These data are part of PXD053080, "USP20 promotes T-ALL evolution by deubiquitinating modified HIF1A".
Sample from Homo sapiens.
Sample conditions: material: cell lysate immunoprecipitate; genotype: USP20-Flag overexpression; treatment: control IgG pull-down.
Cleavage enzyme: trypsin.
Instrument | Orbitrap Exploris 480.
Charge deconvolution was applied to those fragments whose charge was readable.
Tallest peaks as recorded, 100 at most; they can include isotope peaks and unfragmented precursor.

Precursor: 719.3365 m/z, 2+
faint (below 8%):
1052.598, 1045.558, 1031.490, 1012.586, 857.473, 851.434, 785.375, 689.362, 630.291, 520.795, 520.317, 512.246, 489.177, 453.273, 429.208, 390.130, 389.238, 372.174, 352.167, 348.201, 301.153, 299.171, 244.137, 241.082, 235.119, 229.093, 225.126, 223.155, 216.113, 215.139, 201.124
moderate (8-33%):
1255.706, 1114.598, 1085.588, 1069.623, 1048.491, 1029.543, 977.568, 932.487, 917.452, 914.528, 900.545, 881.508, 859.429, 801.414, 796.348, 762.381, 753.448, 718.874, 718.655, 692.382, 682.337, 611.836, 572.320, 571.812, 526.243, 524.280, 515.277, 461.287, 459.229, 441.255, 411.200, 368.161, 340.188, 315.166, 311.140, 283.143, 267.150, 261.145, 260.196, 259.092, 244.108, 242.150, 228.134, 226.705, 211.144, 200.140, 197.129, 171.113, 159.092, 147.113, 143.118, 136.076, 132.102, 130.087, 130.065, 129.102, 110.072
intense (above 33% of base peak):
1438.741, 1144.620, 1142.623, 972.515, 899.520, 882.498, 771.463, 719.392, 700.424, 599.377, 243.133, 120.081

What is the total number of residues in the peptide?
The peptide is 12 residues long.

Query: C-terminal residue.
Leucine or isoleucine, symbol L/I.

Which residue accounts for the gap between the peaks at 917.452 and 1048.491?
Between the peaks lies a gap of 131.039, matching methionine (M), for which the residue mass is 131.040.

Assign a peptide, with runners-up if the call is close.
1) NLNSLFNNMEEL | almost certain, 99%

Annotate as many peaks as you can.
m/z 132.102: y1
m/z 261.145: y2
m/z 228.134: b2
m/z 429.208: b4
m/z 689.362: b6
m/z 917.452: b8
m/z 1048.491: b9
m/z 243.133: y2-H2O
m/z 372.174: y3-H2O
m/z 411.200: b4-H2O
m/z 524.280: b5-H2O
m/z 200.140: a2
m/z 120.081: imm. F
m/z 244.137: y2-H2O M+1